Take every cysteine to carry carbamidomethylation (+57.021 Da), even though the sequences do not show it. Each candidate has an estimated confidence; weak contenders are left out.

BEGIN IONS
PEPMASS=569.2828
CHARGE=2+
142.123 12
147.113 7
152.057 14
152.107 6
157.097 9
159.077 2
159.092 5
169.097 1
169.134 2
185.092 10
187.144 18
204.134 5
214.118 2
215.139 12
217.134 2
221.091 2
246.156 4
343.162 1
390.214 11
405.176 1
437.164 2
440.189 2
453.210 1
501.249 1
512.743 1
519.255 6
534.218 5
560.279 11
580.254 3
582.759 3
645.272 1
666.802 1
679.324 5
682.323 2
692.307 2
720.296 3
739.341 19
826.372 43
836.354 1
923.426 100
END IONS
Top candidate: LTPSGYEWGK - 99%
Modified residues: none; Formula: C53H76N12O16; Backbone bonds with an ion: 9 of 9; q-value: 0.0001; Source protein: Pre-mRNA-splicing factor 8 homolog (prp-8, P34369); Protein positions: 2223-2232; Residues the ladder does not order: none
Annotation: y1 = 147.113 | int. PS-28 = 157.097 | imm W = 159.092 | int. PS = 185.092 | a2 = 187.144 | y2 = 204.134 | b2 = 215.139 | int. GY = 221.091 | int. TPSG = 343.162 | y3 = 390.214 | y7-17(2+) = 405.176 | int. SGYE = 437.164 | y8-18(2+) = 453.210 | y4-18 = 501.249 | y9(2+) = 512.743 | y4 = 519.255 | int. PSGYE = 534.218 | precursor-18(2+) = 560.279 | y5 = 682.323 | int. PSGYEW = 720.296 | y6 = 739.341 | y7 = 826.372 | y8 = 923.426

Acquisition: The biological source of the sample is Caenorhabditis elegans. Digestion of the proteins employed trypsin. The mass spectrometer used for acquisition was Q Exactive. The software merged each recognised isotope cluster into one peak at charge 1.